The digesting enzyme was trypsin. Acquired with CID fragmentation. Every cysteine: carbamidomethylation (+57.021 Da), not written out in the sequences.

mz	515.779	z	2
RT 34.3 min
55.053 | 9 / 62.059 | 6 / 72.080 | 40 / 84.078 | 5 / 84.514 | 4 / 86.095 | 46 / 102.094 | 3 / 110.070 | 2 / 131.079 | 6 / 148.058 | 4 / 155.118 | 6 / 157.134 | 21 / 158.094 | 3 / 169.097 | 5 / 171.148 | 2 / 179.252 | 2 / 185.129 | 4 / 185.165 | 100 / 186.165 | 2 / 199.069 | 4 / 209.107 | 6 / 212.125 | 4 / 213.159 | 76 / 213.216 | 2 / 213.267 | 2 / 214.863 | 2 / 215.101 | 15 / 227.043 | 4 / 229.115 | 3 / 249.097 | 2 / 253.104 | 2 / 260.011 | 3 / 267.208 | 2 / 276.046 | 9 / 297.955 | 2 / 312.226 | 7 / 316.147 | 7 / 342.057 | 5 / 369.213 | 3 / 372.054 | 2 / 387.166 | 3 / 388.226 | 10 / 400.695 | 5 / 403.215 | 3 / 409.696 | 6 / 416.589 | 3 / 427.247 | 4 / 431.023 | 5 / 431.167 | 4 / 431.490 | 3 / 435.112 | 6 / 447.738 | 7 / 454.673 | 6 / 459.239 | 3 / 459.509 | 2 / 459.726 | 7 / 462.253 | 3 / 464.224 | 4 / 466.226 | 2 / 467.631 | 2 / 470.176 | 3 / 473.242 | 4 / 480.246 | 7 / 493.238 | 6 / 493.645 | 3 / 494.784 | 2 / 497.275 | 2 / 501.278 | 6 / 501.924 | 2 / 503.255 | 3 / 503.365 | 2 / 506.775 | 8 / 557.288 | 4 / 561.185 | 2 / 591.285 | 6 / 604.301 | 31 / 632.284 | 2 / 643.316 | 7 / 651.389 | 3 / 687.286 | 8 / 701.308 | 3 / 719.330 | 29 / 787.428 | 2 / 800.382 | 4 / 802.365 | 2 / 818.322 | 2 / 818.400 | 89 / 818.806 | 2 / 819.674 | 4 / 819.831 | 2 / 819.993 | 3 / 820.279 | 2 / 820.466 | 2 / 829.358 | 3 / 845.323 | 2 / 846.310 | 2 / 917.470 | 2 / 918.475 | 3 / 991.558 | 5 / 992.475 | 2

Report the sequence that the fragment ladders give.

The precursor appears at m/z 515.779 with charge 2+; its neutral mass is 1029.543 Da.

y-ion ladder, read starting at the C-terminus, from H2O plus a proton (19.018):
y? 388.226: +369.208 = a gap of unknown composition
y? 503.255: +115.029 = D
y? 604.301: +101.046 = T
y? 719.330: +115.029 = D
y? 818.400: +99.070 = V
y? 917.470: +99.070 = V
Delta (MH+ - last y): 113.08 = L/I

Here is the b series, read from the N-terminus and starting from a proton (1.007):
b2 213.159: +212.152 = possibly L/I + V (order not shown)
b3 312.226: +99.067 = V
b4 427.247: +115.021 = D

That gives LVVDTD{369.208}; these steps do not settle the rest. L is written for L/I.

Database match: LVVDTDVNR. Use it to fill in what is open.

369.208 Da is VNR, whose residues add up to 369.212.
Whole peptide: calculated 1029.545 Da, measured 1029.543.

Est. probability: 0.99
Explained peaks: 388.226 = y3; 503.255 = y4; 604.301 = y5; 719.330 = y6; 818.400 = y7; 409.696 = y7 2+; 917.470 = y8; 459.239 = y8 2+; 213.159 = b2; 312.226 = b3; 427.247 = b4; 158.094 = y1-NH3; 701.308 = y6-H2O; 800.382 = y7-H2O; 400.695 = y7-H2O 2+; 185.165 = a2; 506.775 = p-H2O 2+; 215.101 = int. VD; 316.147 = int. VDT; 72.080 = imm(V); 86.095 = imm(L/I)